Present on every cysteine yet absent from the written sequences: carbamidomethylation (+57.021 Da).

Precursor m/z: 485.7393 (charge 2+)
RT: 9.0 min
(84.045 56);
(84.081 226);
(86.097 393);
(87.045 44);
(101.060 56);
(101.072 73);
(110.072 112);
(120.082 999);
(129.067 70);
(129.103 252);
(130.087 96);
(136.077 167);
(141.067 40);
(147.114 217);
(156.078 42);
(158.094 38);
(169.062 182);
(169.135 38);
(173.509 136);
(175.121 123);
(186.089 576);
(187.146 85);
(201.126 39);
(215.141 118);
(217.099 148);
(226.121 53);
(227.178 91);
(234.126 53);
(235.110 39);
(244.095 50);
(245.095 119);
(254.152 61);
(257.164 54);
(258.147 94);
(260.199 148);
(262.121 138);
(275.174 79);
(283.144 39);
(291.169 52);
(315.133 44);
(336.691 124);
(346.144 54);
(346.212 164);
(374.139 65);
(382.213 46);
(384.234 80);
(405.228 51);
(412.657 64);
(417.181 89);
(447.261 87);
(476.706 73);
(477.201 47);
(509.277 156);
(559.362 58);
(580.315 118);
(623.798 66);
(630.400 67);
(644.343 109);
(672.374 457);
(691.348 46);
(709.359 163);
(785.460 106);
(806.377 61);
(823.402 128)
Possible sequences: {"FNEAYAQK": "99%"}
PTMs: none | Formula: C44H63N11O14 | Theoretical neutral mass: 969.4556 Da | Error: +8.7 ppm | Intensity explained: 45% | Bond coverage: 7 of 7
Fragment annotation:
(84.045 56) immonium E-H2O;
(84.081 226) immonium K-NH3;
(86.097 393) ?;
(87.045 44) ?;
(101.060 56) ?;
(101.072 73) immonium Q;
(110.072 112) ?;
(120.082 999) immonium F;
(129.067 70) ?;
(129.103 252) y1-H2O;
(130.087 96) y1-NH3;
(136.077 167) immonium Y;
(141.067 40) ?;
(147.114 217) y1;
(156.078 42) ?;
(158.094 38) ?;
(169.062 182) ?;
(169.135 38) ?;
(173.509 136) ?;
(175.121 123) ?;
(186.089 576) ?;
(187.146 85) ?;
(201.126 39) ?;
(215.141 118) ?;
(217.099 148) ?;
(226.121 53) ?;
(227.178 91) ?;
(234.126 53) a2;
(235.110 39) ?;
(244.095 50) ?;
(245.095 119) b2-NH3;
(254.152 61) ?;
(257.164 54) y2-H2O;
(258.147 94) y2-NH3;
(260.199 148) ?;
(262.121 138) b2;
(275.174 79) y2;
(283.144 39) ?;
(291.169 52) ?;
(315.133 44) int NEA;
(336.691 124) ?;
(346.144 54) ?;
(346.212 164) y3;
(374.139 65) b3-NH3;
(382.213 46) ?;
(384.234 80) ?;
(405.228 51) ?;
(412.657 64) ?;
(417.181 89) ?;
(447.261 87) ?;
(476.706 73) ?;
(477.201 47) ?;
(509.277 156) y4;
(559.362 58) ?;
(580.315 118) y5;
(623.798 66) ?;
(630.400 67) ?;
(644.343 109) ?;
(672.374 457) ?;
(691.348 46) y6-H2O;
(709.359 163) y6;
(785.460 106) ?;
(806.377 61) y7-NH3;
(823.402 128) y7
Probable co-eluting peptide: GQLPQGVSGK [z=2] - b2 186.09, y3 291.17, y5 447.26, y7 672.37, y8 785.46

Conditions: Origin (species): Saccharomyces cerevisiae. Experimental condition: method: nano C18 LC, Orbitrap Fusion DDA, label-free. Digest: trypsin. Which fragmentation method? HCD.